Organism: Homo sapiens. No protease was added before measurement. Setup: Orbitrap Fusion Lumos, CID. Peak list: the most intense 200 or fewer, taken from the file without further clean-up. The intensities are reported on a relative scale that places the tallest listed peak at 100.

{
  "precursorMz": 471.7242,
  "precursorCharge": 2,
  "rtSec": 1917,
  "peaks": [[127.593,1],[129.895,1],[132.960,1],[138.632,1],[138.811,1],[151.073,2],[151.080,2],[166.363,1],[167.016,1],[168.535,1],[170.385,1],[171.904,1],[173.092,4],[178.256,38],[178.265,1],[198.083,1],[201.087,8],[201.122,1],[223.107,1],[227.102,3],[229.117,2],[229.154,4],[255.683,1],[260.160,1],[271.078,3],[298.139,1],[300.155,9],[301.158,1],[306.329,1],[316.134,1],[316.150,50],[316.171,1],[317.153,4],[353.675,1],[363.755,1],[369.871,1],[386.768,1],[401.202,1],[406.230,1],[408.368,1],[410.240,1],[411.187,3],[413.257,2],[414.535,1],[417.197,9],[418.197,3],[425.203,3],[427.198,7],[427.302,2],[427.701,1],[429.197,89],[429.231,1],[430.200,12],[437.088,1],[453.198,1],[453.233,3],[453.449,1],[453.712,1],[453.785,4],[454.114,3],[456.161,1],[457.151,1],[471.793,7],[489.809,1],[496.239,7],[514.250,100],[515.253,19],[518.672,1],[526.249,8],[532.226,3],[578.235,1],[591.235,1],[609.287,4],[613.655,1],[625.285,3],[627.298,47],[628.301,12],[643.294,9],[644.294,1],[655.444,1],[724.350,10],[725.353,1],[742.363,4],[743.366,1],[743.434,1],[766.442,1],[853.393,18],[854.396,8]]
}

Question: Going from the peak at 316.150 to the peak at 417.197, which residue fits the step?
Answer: The gap comes to 101.047. The residue that fits is threonine (T), residue mass 101.048.

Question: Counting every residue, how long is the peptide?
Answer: 9 amino acid residues.

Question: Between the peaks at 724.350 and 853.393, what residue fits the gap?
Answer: The separation is 129.043, consistent with glutamate (E) at residue mass 129.043.

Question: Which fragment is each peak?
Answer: 316.150: y3 | 417.197: y4 | 514.250: y5 | 643.294: y6 | 742.363: y7 | 201.087: b2 | 300.155: b3 | 429.197: b4 | 526.249: b5 | 627.298: b6 | 724.350: b7 | 853.393: b8 | 298.139: y3-H2O | 496.239: y5-H2O | 625.285: y6-H2O | 411.187: b4-H2O | 609.287: b6-H2O | 173.092: a2 | 401.202: a4 | 201.122: internal EV-CO | 227.102: internal EP | 229.117: internal EV | 425.203: internal EPTP | 301.158: b3+i | 317.153: y3+i | 418.197: y4+i | 430.200: b4+i | 515.253: y5+i | 628.301: b6+i | 644.294: y6+i | 725.353: b7+i | 743.366: y7+i | 854.396: b8+i

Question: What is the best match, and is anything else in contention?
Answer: AEVEPTPEA - 99%